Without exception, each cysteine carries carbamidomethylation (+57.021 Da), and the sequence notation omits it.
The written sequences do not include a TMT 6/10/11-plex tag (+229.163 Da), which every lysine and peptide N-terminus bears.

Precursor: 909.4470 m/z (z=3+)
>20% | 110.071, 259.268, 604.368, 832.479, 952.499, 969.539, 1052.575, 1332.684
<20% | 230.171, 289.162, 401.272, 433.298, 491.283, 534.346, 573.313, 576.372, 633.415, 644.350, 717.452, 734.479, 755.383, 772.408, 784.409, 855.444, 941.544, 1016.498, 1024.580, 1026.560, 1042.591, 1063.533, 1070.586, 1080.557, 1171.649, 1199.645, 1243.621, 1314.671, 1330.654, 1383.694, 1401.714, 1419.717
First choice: GFGILN(+0.98)HTFDSYQPM(+15.99)QAGQVGGR
Est. probability: 98%
Close rivals: nothing close
Elemental formula: C117[13C]4H181N32[15N]O37S | Calculated mass: 2725.3121 Da | Precursor mass error: +2.6 ppm | Explained intensity: 79% | Bond coverage: 13 of 22 | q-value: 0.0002 | Precursor neutral mass: 2725.319 Da | Residues the ladder does not order: G1-G3, F9-D10, Y12-Q13, P14-M15, G18-V20, G21-R23
Peak assignments: 289.16 -> y3; 573.31 -> y6; 644.35 -> y7; 772.41 -> y8; 1016.50 -> y10; 491.28 -> b3; 604.37 -> b4; 717.45 -> b5; 832.48 -> b6; 969.54 -> b7; 1070.59 -> b8; 1332.68 -> b10; 1419.72 -> b11; 755.38 -> y8-NH3; 855.44 -> y9-CH4SO; 952.50 -> y10-CH4SO; 1080.56 -> y11-CH4SO; 1243.62 -> y12-CH4SO; 1330.65 -> y13-CH4SO; 1052.58 -> b8-H2O; 1199.65 -> b9-H2O; 1314.67 -> b10-H2O; 1401.71 -> b11-H2O; 576.37 -> a4; 941.54 -> a7; 1042.59 -> a8; 110.07 -> imm. H; 230.17 -> tag ion

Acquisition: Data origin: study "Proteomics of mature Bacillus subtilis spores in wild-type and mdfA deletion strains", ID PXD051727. Origin (species): Bacillus subtilis PY79. The sample: strain: PY79; material: mature spores; extract: high pH reversed-phase peptide fraction; fraction: 5. Cleavage enzyme: trypsin. Recorded on Orbitrap Fusion.